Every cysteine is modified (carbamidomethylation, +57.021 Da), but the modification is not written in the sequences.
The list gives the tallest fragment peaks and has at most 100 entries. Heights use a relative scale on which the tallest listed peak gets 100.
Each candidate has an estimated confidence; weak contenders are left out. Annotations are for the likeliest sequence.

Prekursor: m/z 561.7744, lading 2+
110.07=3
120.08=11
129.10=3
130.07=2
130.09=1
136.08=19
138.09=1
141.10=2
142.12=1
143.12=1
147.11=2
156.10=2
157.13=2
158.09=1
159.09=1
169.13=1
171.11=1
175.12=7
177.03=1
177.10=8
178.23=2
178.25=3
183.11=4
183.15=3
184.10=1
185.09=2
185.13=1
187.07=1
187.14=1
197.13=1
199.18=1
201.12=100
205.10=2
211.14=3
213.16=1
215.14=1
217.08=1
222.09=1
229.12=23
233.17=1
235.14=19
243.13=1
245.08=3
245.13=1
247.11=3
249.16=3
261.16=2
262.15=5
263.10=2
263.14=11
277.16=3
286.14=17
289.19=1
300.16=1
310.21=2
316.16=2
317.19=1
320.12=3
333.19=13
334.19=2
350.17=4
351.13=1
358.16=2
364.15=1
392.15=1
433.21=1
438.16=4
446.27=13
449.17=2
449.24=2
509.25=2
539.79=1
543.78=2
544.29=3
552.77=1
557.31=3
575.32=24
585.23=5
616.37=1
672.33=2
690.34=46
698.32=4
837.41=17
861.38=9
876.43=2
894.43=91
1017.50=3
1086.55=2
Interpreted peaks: 175.12 y(1), 262.15 y(2), 333.19 y(3), 446.27 y(4), 575.32 y(5), 690.34 y(6), 837.41 y(7), 894.43 y(8), 229.12 b(2), 286.14 b(3), 433.21 b(4), 158.09 y(1)-NH3, 245.13 y(2)-NH3, 316.16 y(3)-NH3, 557.31 y(5)-H2O, 672.33 y(6)-H2O, 876.43 y(8)-H2O, 201.12 a(2), 552.77 parent-H2O^2, 143.12 int. LG-CO, 157.13 int. IA-CO, 171.11 int. LG, 177.10 int. GF-CO, 185.13 int. IA, 205.10 int. GF, 215.14 int. EI-CO, 217.08 int. DE-CO, 243.13 int. EI, 245.08 int. DE, 263.10 int. FD, 320.12 int. GFD, 358.16 int. DEI, 392.15 int. FDE, 120.08 imm. F
Rank 1: DLGFDEIASR (very strong)
Theoretical neutral mass: 1121.5353 Da; Precursor mass error: -0.9 ppm

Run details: Source species: Moorella thermoacetica ATCC 39073. Sample conditions: strain: ATCC 39073. Cleavage enzyme: trypsin. Instrument: Orbitrap Fusion Lumos, HCD.